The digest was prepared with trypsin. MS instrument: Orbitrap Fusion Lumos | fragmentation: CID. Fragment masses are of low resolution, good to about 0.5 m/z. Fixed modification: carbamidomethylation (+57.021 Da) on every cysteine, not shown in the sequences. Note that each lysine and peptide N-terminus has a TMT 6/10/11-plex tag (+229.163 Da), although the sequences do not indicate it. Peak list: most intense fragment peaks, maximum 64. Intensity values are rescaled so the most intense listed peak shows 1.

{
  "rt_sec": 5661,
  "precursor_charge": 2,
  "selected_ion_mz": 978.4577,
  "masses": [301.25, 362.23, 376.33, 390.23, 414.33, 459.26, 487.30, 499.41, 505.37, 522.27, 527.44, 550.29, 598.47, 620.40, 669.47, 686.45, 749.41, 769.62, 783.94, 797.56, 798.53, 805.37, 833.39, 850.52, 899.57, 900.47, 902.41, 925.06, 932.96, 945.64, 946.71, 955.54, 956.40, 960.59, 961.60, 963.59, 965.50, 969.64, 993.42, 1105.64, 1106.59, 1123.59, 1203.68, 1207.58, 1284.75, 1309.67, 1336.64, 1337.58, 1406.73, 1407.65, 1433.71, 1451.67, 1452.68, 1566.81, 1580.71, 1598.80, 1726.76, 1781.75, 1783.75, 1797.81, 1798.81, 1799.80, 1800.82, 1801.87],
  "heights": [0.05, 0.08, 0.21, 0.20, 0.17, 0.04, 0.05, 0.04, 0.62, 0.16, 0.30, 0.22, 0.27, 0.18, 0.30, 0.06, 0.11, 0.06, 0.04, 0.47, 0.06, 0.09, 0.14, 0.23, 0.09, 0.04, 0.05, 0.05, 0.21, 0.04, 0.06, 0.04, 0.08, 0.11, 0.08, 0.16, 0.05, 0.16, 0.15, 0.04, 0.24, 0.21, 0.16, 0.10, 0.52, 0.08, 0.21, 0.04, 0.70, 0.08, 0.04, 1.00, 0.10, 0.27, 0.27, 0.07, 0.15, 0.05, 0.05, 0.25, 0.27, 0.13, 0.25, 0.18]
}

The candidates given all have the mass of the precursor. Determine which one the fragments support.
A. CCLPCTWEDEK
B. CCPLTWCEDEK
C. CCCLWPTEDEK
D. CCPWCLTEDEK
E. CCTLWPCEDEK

D, i.e. CCPWCLTEDEK.

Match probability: 99%
Assignments: 1451.67 is b(9); 1406.73 is y(9); 505.37 is y(2); 1566.81 is y(10); 1580.71 is b(10); 1106.59 is b(6) or y(7)-NH3; 850.52 is y(5); 550.29 is b(2); 1123.59 is y(7); 376.33 is y(1); 1336.64 is b(8); 390.23 is b(1); 620.40 is y(3); 522.27 is a(2); 969.64 is precursor-H2O++; 963.59 is y(6); 993.42 is b(5); 833.39 is b(4); 749.41 is y(4); 1452.68 is b(9) 13C; 1207.58 is b(7); 805.37 is a(4); 1309.67 is y(8); 1407.65 is y(9) 13C; 362.23 is a(1); 965.50 is a(5); 487.30 is y(2)-H2O; 1433.71 is b(9)-H2O; 945.64 is y(6)-H2O; 783.94 is y(10)++; 1337.58 is b(8) 13C; 1105.64 is y(7)-H2O